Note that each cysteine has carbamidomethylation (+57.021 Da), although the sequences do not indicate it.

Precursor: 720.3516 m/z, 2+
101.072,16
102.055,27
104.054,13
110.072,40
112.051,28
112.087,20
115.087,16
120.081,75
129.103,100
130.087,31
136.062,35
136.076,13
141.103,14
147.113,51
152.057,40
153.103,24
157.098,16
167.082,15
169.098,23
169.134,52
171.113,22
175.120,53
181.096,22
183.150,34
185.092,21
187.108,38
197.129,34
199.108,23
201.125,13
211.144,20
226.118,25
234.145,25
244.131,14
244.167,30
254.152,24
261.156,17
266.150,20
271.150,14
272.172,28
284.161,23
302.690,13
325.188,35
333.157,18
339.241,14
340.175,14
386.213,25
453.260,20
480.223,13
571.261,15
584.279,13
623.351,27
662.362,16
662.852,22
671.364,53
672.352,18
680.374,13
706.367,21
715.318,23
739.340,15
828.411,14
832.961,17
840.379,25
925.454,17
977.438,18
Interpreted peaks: 147.113 [y1+ +K], 261.156 [y2+ +N], 271.150 [b2+ +RN], 129.103 [y1-H2O+], 130.087 [y1-NH3+], 244.131 [y2-NH3+], 340.175 [b3-H3PO4+], 453.260 [b4-H3PO4+], 671.364 [parent-H3PO4++], 112.087 [Imm-R-NH3]
Match: RNS(ph)ILSLGNGSNK
Probability: 0.80
Could also be: RNSILS(ph)LGNGSNK [0.05]
Localization is not certain.

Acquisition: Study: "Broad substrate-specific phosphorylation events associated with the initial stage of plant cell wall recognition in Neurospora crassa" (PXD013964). Species of origin: Neurospora crassa. Sample conditions: strain: FGSC 2489; genotype: wild type; medium: Vogel's salts, pre-grown on 2% sucrose; treatment: D-glucose; dose: 2 mM; time: 2 minute; extract: IMAC phosphopeptide enrichment. For digestion, trypsin was used. Acquired on Q Exactive.